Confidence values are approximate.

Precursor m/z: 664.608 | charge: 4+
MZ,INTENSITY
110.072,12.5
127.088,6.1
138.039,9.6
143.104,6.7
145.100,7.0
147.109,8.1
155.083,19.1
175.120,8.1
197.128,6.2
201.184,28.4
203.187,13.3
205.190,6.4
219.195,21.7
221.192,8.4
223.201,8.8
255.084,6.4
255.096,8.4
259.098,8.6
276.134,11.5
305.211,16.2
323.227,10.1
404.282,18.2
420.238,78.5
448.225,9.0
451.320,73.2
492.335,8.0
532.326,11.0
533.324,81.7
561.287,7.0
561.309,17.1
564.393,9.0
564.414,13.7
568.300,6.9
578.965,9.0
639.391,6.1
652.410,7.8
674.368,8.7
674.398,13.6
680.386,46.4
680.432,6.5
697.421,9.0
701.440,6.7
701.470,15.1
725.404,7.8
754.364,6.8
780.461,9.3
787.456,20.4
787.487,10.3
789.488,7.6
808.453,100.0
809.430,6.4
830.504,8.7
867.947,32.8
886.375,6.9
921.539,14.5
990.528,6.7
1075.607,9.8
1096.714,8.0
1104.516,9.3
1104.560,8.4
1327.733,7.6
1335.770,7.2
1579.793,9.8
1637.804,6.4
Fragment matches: 451.320 (y1) | 564.393 (y2) | 701.470 (y3) | 830.504 (y4) | 1637.804 (y12) | 867.947 (y13^2) | 578.965 (y13^3) | 420.238 (b1) | 533.324 (b2) | 680.386 (b3) | 808.453 (b4) | 921.539 (b5) | 1075.607 (b7) | 652.410 (a3) | 780.461 (a4) | 127.088 (internal-PG-CO) | 155.083 (internal-PG) | 276.134 (internal-FQ) | 110.072 (immonium H) | 305.211 (whole tag)
Peptide candidates:
1. [+304.2054]-DIFQIPGMSSTVNMEHIK[+304.2054] (99%)
PTMs: an iTRAQ 8-plex tag on the N-terminus and an iTRAQ 8-plex tag on K18; Intensity explained: 57%; Bonds covered: 11 of 17; Source protein: GST C-terminal domain-containing protein (Ahy_B04g070758, A0A444ZJ26); Species: Arachis hypogaea; Residues the ladder does not order: M8-M14

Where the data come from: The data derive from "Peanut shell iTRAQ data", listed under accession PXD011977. The sample was prepared from Arachis hypogaea. Experimental condition: run type: fraction series; material: shell; extract: high-pH reversed-phase peptide fraction; itraq channels: mixed treatment conditions. The protease here was trypsin. Data were collected on TripleTOF 5600.